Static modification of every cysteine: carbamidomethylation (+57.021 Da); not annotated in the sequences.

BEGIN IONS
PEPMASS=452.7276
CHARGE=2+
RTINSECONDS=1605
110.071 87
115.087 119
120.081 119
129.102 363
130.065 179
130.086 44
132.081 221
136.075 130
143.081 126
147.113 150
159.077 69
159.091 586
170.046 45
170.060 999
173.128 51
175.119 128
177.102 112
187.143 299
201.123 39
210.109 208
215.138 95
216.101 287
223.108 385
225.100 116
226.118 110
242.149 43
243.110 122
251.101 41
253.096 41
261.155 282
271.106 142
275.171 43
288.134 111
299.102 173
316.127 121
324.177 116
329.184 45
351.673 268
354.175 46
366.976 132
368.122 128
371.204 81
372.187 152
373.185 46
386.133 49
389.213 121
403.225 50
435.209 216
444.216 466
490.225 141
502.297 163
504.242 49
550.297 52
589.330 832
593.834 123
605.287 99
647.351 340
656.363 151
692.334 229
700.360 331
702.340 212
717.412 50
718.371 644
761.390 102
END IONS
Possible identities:
* WESLQNK [firm]
Formula: C40H61N11O13
Calculated monoisotopic mass: 903.4450 Da
Cleavages seen: 6 of 6
Source protein: Endoribonuclease Dicer (DICER1, Q9UPY3)
Residues: 1024-1030
Species: Homo sapiens
Matched peaks:
589.330 → y5+
718.371 → y6+
159.091 → immonium W
444.216 → prec-NH3++
129.102 → y1-H2O+
700.360 → y6-H2O+
261.155 → y2+
502.297 → y4+
372.187 → y3-NH3+
147.113 → y1+
389.213 → y3+
316.127 → b2+
288.134 → a2+
371.204 → y3-H2O+
130.086 → y1-NH3+

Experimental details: The sample under study is from Homo sapiens. Protein digestion was performed with trypsin. The experiment used HCD for fragmentation.